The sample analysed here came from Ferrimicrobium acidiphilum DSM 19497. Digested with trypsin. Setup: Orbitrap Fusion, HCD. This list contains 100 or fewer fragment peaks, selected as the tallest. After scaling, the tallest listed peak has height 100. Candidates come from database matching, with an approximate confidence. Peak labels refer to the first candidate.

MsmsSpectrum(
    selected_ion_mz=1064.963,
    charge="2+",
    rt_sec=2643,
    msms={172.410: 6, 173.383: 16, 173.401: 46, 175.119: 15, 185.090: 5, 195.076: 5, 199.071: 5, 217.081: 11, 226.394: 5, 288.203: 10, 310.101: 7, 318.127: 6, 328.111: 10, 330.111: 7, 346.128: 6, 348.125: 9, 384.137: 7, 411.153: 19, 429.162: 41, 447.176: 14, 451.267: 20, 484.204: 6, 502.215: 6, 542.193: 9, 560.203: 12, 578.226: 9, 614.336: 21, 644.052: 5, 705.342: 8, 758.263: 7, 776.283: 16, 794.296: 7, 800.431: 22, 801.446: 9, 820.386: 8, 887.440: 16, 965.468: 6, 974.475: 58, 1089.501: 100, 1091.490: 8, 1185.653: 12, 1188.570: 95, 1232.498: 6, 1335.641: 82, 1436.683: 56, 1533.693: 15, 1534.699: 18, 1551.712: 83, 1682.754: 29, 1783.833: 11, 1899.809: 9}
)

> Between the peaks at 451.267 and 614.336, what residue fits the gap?
The two peaks differ by 163.069; this matches tyrosine (Y), residue mass 163.063.

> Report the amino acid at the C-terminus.
R = arginine.

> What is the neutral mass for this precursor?
2127.911 Da, i.e. (m/z − 1.00728) × 2.

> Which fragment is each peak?
y1: 175.119
y2: 288.203
y3: 451.267
y4: 614.336
y6: 887.440
y7: 974.475
y8: 1089.501
y9: 1188.570
y10: 1335.641
y11: 1436.683
y12: 1551.712
y13: 1682.754
b3: 346.128
b4: 447.176
b7: 794.296
y12-H2O: 1533.693
y12-NH3: 1534.699
b3-H2O: 328.111
b4-H2O: 429.162
b5-H2O: 560.203
b7-H2O: 776.283
a3: 318.127
internal TD-H2O: 199.071
internal TD: 217.081
internal DTM-H2O: 330.111
internal DTM: 348.125

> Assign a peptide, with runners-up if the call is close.
1) ETDTMDTFVDSSWYYLR (high, 99%)